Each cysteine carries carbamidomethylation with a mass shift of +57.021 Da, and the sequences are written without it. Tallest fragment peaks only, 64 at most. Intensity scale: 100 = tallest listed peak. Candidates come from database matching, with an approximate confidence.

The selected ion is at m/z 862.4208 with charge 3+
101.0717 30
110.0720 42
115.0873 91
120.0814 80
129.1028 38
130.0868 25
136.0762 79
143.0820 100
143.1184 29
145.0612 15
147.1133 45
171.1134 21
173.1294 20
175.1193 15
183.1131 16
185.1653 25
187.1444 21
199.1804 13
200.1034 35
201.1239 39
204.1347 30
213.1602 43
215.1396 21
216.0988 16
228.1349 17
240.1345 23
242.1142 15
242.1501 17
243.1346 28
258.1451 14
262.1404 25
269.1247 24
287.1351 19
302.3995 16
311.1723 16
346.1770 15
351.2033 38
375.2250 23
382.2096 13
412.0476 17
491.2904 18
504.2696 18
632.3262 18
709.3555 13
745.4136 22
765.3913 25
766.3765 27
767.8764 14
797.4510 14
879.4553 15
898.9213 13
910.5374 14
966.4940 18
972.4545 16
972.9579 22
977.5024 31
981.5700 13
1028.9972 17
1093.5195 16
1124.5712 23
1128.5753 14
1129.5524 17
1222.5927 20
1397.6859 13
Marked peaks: 147.1133 = y1 +K; 262.1404 = y2 +D; 375.2250 = y3 +L; 504.2696 = y4 +E; 632.3262 = y5 +Q; 745.4136 = y6 +L; 977.5024 = y8 +TM; 1124.5712 = y9 +F; 1397.6859 = y11 +CL; 767.8764 = y12 2+ +H; 898.9213 = y14 2+ +FD; 972.4545 = y15 2+ +F; 1028.9972 = y16 2+ +L; 1093.5195 = y17 2+ +E; 143.0820 = b2 +AA; 200.1034 = b3 +G; 287.1351 = b4 +S; 129.1028 = y1-H2O; 130.0868 = y1-NH3; 269.1247 = b4-H2O; 382.2096 = b5-H2O; 115.0873 = a2; 145.0612 = GS internal; 173.1294 = SL-CO internal; 183.1131 = SL-H2O internal; 201.1239 = SL internal; 215.1396 = LE-CO internal; 216.0988 = AGS internal; 240.1345 = GSL-H2O internal; 242.1501 = LQ internal; 243.1346 = LE internal; 258.1451 = GSL internal; 101.0717 = imm Q; 110.0720 = imm H; 120.0814 = imm F; 972.9579 = y15 2+ iso1
Likeliest peptide: AAGSLELFFDHCLFTMLQELDK
Confidence: 99%
Modified residues: only the fixed ones; Precursor mass error: +2.5 ppm; Intensity explained: 62%; Cleavages seen: 17 of 21; Protein match: Transmembrane protein 214 (TMEM214, Q6NUQ4); Order not shown by the fragments: F9-D10, C12-L13, T15-M16

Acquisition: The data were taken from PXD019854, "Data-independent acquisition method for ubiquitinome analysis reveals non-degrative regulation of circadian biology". The sample under study is from Homo sapiens. Conditions of this sample: strain: U2OS; material: cells; treatment: MG132 (proteasome inhibitor); dose: 10 µM; time: 4 h; medium: DMEM with 10% fetal bovine serum; extract: diGly (K-ε-GG) antibody enrichment; fraction: pool P2. Cleaved with trypsin. Fragment spectra were generated by HCD and measured on Q Exactive.